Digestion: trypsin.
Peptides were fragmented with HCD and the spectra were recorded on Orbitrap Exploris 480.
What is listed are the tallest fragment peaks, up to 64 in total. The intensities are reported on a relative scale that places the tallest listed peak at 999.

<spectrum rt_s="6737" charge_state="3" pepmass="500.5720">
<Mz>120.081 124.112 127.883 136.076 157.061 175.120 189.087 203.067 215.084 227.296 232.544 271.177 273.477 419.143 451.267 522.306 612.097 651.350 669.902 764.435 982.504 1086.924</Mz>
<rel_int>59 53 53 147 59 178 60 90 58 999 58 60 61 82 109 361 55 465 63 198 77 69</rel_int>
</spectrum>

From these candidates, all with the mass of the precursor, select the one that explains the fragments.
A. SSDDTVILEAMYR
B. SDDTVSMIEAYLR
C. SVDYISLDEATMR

B: SDDTVSMIEAYLR.

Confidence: 99%
Peak identities: 175.120 = y1; 451.267 = y3; 522.306 = y4; 651.350 = y5; 764.435 = y6; 982.504 = y8; 203.067 = b2; 419.143 = b4; 271.177 = y2-NH3; 136.076 = immonium Y